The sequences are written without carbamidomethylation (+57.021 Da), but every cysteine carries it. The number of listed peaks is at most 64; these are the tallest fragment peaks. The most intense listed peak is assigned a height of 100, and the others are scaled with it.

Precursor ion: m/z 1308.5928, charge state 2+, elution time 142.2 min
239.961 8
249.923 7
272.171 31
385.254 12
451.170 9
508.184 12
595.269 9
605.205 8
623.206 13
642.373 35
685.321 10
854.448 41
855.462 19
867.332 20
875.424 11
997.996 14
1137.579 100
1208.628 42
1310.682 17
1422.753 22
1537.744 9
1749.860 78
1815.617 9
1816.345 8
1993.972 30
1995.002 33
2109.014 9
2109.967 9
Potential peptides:
- DGFGMDPFPDDLTAPWPDWALPR (90%)
Mods: none; Elemental formula: C122H166N28O35S; Mass error: -3.1 ppm; Matched intensity: 76%; Cleavages seen: 10 of 22; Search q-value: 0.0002; Protein match: Heat shock protein beta-8 (Hspb8, G3GU64); Protein positions: 33-55; Taxon: Cricetulus griseus; Order not fixed by the main ion series: D1-M5, P7-F8, P9-D11, L12-T13, P15-W16, P17-D18, W19-A20, P22-R23
Fragment assignments: y9 = 1137.579, y15 = 1749.860, y10 = 1208.628, y7 = 854.448, y5 = 642.373, y2 = 272.171, y17 = 1993.972, y12 = 1422.753, b8 = 867.332, b6 = 623.206, y3 = 385.254, b5 = 508.184, y15^2 = 875.424, PFPDDL internal = 685.321, y18 = 2109.014, b6-H2O = 605.205

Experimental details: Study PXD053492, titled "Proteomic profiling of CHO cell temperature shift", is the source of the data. Species: Cricetulus griseus. Sample conditions: strain: CHO-K1 (monoclonal antibody producing); material: cells; medium: SFM-II; treatment: temperature shift to 31 °C. Digestion: trypsin. The mass spectrometer used was Orbitrap Eclipse, with HCD as the fragmentation method.